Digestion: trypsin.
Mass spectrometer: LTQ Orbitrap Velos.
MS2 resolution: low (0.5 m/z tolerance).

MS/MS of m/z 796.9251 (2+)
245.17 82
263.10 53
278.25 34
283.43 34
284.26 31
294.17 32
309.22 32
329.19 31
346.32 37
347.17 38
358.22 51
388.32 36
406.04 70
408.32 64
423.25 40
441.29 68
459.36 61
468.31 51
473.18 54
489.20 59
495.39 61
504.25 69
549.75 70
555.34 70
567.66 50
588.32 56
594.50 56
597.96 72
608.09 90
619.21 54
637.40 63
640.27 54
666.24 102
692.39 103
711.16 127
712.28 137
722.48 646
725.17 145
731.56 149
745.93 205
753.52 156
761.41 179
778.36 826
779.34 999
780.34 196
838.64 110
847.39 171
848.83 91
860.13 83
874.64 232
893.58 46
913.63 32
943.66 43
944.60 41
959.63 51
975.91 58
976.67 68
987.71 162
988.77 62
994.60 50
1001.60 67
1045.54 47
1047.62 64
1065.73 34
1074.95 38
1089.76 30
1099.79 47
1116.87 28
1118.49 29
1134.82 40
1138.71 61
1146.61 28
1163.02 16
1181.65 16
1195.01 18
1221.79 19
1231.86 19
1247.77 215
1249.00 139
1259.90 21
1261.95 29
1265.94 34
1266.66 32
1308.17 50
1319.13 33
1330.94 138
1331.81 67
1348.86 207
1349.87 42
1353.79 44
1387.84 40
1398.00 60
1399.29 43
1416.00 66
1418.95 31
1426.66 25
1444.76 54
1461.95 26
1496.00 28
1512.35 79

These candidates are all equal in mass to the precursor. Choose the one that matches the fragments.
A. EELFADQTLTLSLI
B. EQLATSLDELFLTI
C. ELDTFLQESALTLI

Best fit: C
Looking at matched b and y ions, we get 7 for A, 4 for B and 13 for C.

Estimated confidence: 99%
Annotation: y_2 at 245.17, y_3 at 346.32, y_8 at 874.64, y_9 at 987.71, b_3 at 358.22, b_7 at 847.39, b_8 at 976.67, b_11 at 1247.77, b_12 at 1348.86, b_13 at 1461.95, b_5-H2O at 588.32, b_8-NH3 at 959.63, b_9-H2O at 1045.54, b_12-H2O at 1330.94, b_13-NH3 at 1444.76, y_9 isotope at 988.77, b_12 isotope at 1349.87